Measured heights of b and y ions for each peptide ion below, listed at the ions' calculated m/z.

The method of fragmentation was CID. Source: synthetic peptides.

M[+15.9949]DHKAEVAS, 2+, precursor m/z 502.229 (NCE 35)
[177.087, 3] <y2>
[263.070, 4] <b2>
[264.615, 1] <b4 2+>
[276.155, 3] <y3>
[300.134, 2] <b5 2+>
[364.655, 8] <b6 2+>
[371.198, 8] <y7 2+>
[400.129, 17] <b3>
[405.198, 6] <y4>
[414.189, 30] <b7 2+>
[428.712, 7] <y8 2+>
[449.708, 100] <b8 2+>
[476.235, 7] <y5>
[528.224, 2] <b4>
[599.261, 3] <b5>
[604.330, 4] <y6>
[728.303, 8] <b6>
[741.389, 7] <y7>
[827.372, 13] <b7>
[856.416, 5] <y8>
[898.409, 2] <b8>

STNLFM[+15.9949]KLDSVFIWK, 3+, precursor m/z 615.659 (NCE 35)
[189.087, 3] <b2>
[297.176, 1] <y4 2+>
[303.130, 6] <b3>
[333.192, 11] <y2>
[346.710, 1] <y5 2+>
[390.226, 2] <y6 2+>
[416.214, 12] <b4>
[419.710, 2] <b7 2+>
[446.276, 12] <y3>
[447.740, 5] <y7 2+>
[476.252, 19] <b8 2+>
[504.282, 4] <y8 2+>
[533.766, 61] <b9 2+>
[563.282, 6] <b5>
[568.329, 17] <y9 2+>
[577.282, 22] <b10 2+>
[593.345, 58] <y4>
[626.816, 5] <b11 2+>
[641.847, 14] <y10 2+>
[692.413, 16] <y5>
[700.350, 12] <b12 2+>
[710.318, 5] <b6>
[715.381, 88] <y11 2+>
[756.892, 10] <b13 2+>
[771.923, 27] <y12 2+>
[779.445, 38] <y6>
[828.945, 100] <y13 2+>
[838.413, 7] <b7>
[849.932, 8] <b14 2+>
[879.468, 2] <y14 2+>
[894.472, 52] <y7>
[951.497, 3] <b8>
[1007.556, 3] <y8>
[1066.524, 3] <b9>
[1135.651, 1] <y9>
[1153.556, 2] <b10>
[1252.624, 1] <b11>
[1399.693, 1] <b12>
[1512.777, 1] <b13>

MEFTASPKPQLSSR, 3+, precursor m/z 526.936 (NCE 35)
[175.095, 1] <y3 2+>
[175.119, 1] <y1>
[261.090, 16] <b2>
[262.151, 2] <y2>
[344.193, 2] <y6 2+>
[349.183, 1] <y3>
[408.159, 6] <b3>
[408.240, 6] <y7 2+>
[446.715, 1] <b8 2+>
[456.767, 8] <y8 2+>
[462.267, 2] <y4>
[495.242, 2] <b9 2+>
[500.283, 32] <y9 2+>
[509.206, 16] <b4>
[535.801, 13] <y10 2+>
[559.271, 1] <b10 2+>
[580.244, 4] <b5>
[586.325, 17] <y11 2+>
[590.326, 1] <y5>
[615.813, 1] <b11 2+>
[659.859, 100] <y12 2+>
[667.276, 3] <b6>
[687.378, 5] <y6>
[702.845, 2] <b13 2+>
[724.381, 17] <y13 2+>
[764.328, 1] <b7>
[815.473, 1] <y7>
[892.423, 1] <b8>
[912.526, 1] <y8>
[989.476, 1] <b9>
[999.558, 1] <y9>
[1117.535, 1] <b10>
[1317.651, 1] <b12>

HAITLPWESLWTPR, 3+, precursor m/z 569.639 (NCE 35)
[175.119, 1] <y1>
[187.113, 1] <y3 2+>
[209.103, 1] <b2>
[212.121, 1] <b4 2+>
[272.172, 13] <y2>
[280.153, 3] <y4 2+>
[317.190, 4] <b6 2+>
[322.187, 1] <b3>
[336.695, 7] <y5 2+>
[373.219, 46] <y3>
[380.211, 10] <y6 2+>
[410.229, 11] <b7 2+>
[423.235, 2] <b4>
[444.732, 4] <y7 2+>
[474.751, 29] <b8 2+>
[518.267, 37] <b9 2+>
[536.319, 36] <b5>
[559.299, 100] <y4>
[574.809, 12] <b10 2+>
[586.298, 13] <y9 2+>
[633.372, 5] <b6>
[642.840, 1] <y10 2+>
[667.848, 76] <b11 2+>
[672.383, 23] <y5>
[693.364, 1] <y11 2+>
[718.372, 33] <b12 2+>
[749.906, 1] <y12 2+>
[759.415, 30] <y6>
[766.898, 1] <b13 2+>
[785.425, 1] <y13 2+>
[819.451, 12] <b7>
[888.457, 4] <y7>
[948.494, 8] <b8>
[1035.526, 10] <b9>
[1074.537, 1] <y8>
[1148.610, 4] <b10>
[1334.689, 1] <b11>
[1385.721, 1] <y11>

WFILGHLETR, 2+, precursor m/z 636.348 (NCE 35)
[276.167, 16] <y2>
[328.180, 8] <y5 2+>
[334.155, 42] <b2>
[356.690, 5] <y6 2+>
[405.209, 17] <y3>
[413.233, 12] <y7 2+>
[434.247, 4] <b7 2+>
[447.239, 46] <b3>
[469.775, 50] <y8 2+>
[518.293, 46] <y4>
[543.309, 24] <y9 2+>
[549.293, 9] <b9 2+>
[560.323, 24] <b4>
[617.345, 33] <b5>
[655.352, 32] <y5>
[712.374, 100] <y6>
[754.404, 17] <b6>
[825.458, 85] <y7>
[867.488, 19] <b7>
[938.542, 61] <y8>
[996.530, 25] <b8>
[1085.610, 4] <y9>
[1097.578, 18] <b9>

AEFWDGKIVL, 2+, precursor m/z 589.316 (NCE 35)
[201.087, 4] <b2>
[231.170, 12] <y2>
[344.254, 1] <y3>
[348.155, 7] <b3>
[415.742, 1] <y7 2+>
[417.693, 1] <b7 2+>
[472.349, 1] <y4>
[474.235, 15] <b8 2+>
[489.276, 19] <y8 2+>
[523.769, 100] <b9 2+>
[529.371, 10] <y5>
[534.235, 8] <b4>
[553.798, 1] <y9 2+>
[644.398, 12] <y6>
[649.262, 10] <b5>
[706.283, 2] <b6>
[830.477, 14] <y7>
[834.378, 8] <b7>
[947.462, 58] <b8>
[977.545, 13] <y8>
[1046.531, 47] <b9>
[1106.588, 1] <y9>

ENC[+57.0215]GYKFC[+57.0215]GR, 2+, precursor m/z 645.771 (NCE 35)
[232.140, 8] <y2>
[244.093, 3] <b2>
[334.171, 4] <y5 2+>
[392.171, 40] <y3>
[404.123, 6] <b3>
[415.703, 3] <y6 2+>
[444.213, 11] <y7 2+>
[461.145, 6] <b4>
[524.229, 88] <y8 2+>
[539.240, 100] <y4>
[558.716, 1] <b9 2+>
[581.250, 98] <y9 2+>
[624.208, 17] <b5>
[667.334, 61] <y5>
[752.303, 2] <b6>
[830.398, 21] <y6>
[887.419, 51] <y7>
[899.372, 7] <b7>
[1047.450, 14] <y8>
[1059.402, 3] <b8>
[1116.424, 3] <b9>
[1161.493, 1] <y9>

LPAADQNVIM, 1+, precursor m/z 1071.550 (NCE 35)
[353.218, 1] <b4>
[362.211, 1] <y3>
[468.245, 9] <b5>
[476.254, 1] <y4>
[596.304, 11] <b6>
[604.312, 3] <y5>
[710.347, 13] <b7>
[719.339, 1] <y6>
[790.376, 3] <y7>
[809.415, 85] <b8>
[861.413, 1] <y8>
[922.499, 100] <b9>
[958.466, 5] <y9>

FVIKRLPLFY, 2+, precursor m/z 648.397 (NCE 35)
[182.081, 1] <y1>
[247.144, 31] <b2>
[322.716, 1] <b5 2+>
[329.150, 29] <y2>
[360.228, 6] <b3>
[379.258, 1] <b6 2+>
[427.784, 4] <b7 2+>
[442.234, 2] <y3>
[468.787, 10] <y7 2+>
[484.326, 22] <b8 2+>
[488.323, 2] <b4>
[525.329, 100] <y8 2+>
[539.286, 29] <y4>
[557.860, 95] <b9 2+>
[574.863, 22] <y9 2+>
[644.424, 1] <b5>
[652.370, 1] <y5>
[757.508, 54] <b6>
[808.472, 42] <y6>
[854.561, 6] <b7>
[936.567, 50] <y7>
[967.645, 36] <b8>
[1049.651, 52] <y8>
[1114.714, 6] <b9>
[1148.719, 1] <y9>

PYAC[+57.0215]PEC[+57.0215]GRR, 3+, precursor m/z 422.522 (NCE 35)
[166.114, 1] <y2 2+>
[175.119, 1] <y1>
[194.624, 1] <y3 2+>
[261.123, 7] <b2>
[274.640, 5] <y4 2+>
[331.220, 1] <y2>
[332.160, 2] <b3>
[339.161, 1] <y5 2+>
[387.687, 4] <y6 2+>
[388.242, 2] <y3>
[467.703, 7] <y7 2+>
[492.191, 2] <b4>
[503.221, 100] <y8 2+>
[546.224, 1] <b9 2+>
[548.272, 1] <y4>
[584.753, 39] <y9 2+>
[589.244, 1] <b5>
[677.315, 1] <y5>
[718.286, 1] <b6>
[774.368, 1] <y6>
[878.317, 1] <b7>
[934.398, 1] <y7>
[935.339, 1] <b8>
[1005.435, 1] <y8>

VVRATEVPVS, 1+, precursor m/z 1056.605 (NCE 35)
[302.171, 1] <y3>
[355.245, 8] <b3>
[401.239, 3] <y4>
[426.282, 2] <b4>
[527.330, 6] <b5>
[530.282, 1] <y5>
[631.330, 1] <y6>
[656.373, 100] <b6>
[702.367, 1] <y7>
[755.441, 49] <b7>
[852.494, 5] <b8>
[858.468, 6] <y8>
[951.562, 61] <b9>
[957.536, 3] <y9>